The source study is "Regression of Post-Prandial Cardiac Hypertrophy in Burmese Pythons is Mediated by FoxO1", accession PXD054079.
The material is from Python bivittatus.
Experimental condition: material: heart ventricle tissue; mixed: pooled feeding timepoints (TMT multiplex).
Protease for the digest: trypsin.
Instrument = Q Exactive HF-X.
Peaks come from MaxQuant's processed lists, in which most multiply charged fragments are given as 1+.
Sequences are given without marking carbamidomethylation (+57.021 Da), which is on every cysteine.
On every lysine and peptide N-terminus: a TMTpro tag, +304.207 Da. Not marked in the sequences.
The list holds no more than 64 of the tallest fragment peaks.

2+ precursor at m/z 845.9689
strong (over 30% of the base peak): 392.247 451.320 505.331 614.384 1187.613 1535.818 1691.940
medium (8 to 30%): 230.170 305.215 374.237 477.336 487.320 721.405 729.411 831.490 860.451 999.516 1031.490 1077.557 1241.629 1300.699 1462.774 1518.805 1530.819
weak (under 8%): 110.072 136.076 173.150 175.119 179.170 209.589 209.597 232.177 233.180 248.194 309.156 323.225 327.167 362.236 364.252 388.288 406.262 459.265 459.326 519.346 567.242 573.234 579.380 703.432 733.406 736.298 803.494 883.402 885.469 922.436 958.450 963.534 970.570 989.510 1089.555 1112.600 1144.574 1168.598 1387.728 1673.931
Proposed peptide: SIPTQMDYK (confidence 99%)
PTMs: only the fixed ones; Elemental formula: C63[13C]14H125N13[15N]4O22S; Calculated mass: 1689.9257 Da; Mass error: -1.4 ppm; Matched intensity: 43%; Bond coverage: 8 of 8; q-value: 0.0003; Species: Python bivittatus
Peak identities: 136.08 imm. Y, 305.22 tag ion, 309.16 internal-PTQ-H2O, 327.17 internal-PTQ, 364.25 a1, 392.25 b1, 451.32 y1, 477.34 a2, 487.32 b2-H2O, 505.33 b2, 573.23 internal-PTQMD, 614.38 y2, 703.43 b4, 729.41 y3, 736.30 internal-PTQMDY, 803.49 a5, 831.49 b5, 860.45 y4, 1077.56 b7, 1089.56 y6, 1168.60 y7-H2O